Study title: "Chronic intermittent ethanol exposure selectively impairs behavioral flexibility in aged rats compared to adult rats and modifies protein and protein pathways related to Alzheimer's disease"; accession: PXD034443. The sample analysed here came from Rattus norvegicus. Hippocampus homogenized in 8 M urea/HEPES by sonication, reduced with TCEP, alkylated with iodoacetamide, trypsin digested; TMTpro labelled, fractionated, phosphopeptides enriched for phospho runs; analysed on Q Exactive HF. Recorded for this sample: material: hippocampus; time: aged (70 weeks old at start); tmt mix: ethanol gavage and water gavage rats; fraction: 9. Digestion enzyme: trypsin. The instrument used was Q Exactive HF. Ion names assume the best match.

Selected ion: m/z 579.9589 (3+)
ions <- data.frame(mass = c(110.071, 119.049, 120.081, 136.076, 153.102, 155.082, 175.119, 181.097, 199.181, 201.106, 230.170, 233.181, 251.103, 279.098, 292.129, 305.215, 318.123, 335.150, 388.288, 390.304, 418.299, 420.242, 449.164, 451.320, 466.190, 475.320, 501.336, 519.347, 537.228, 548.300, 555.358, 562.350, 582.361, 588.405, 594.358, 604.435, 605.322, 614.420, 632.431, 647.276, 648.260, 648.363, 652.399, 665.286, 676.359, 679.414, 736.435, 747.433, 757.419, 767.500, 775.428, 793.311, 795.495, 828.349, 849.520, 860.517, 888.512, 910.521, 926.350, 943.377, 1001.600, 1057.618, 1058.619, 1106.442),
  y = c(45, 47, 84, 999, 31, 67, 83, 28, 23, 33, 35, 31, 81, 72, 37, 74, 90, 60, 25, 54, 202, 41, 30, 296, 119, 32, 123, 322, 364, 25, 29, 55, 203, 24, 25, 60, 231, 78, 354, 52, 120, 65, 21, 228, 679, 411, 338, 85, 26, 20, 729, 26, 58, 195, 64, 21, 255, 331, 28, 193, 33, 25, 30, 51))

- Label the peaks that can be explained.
  175.119 = y1 +R, 335.150 = y2 +C(+57.02), 466.190 = y3 +M, 537.228 = y4 +A, 665.286 = y5 +Q, 828.349 = y6 +Y, 943.377 = y7 +D, 1106.442 = y8 +Y, 418.299 = b1 +(+304.21)-I, 519.347 = b2 +T, 632.431 = b3 +L, 795.495 = b4 +Y, 910.521 = b5 +D, 318.123 = y2-NH3, 449.164 = y3-NH3, 648.260 = y5-NH3, 926.350 = y7-NH3, 501.336 = b2-H2O, 614.420 = b3-H2O, 390.304 = a1, 604.435 = a3, 767.500 = a4, 251.103 = int YD-CO, 279.098 = int YD, 292.129 = int YQ, 136.076 = imm. Y, 305.215 = cleaved tag

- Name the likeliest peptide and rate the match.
  (+304.21)-ITLYDYQAMC(+57.02)R
Confidence: secure, 99%

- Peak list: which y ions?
  y1, y2, y3, y4, y5, y6, y7 and y8.

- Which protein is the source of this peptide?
  Voltage-dependent calcium channel subunit alpha-2/delta-3 (Cacna2d3, Q8CFG5), residues 892 to 902.

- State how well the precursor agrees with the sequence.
  Theoretical m/z = 579.9590, thus error = -0.1 ppm.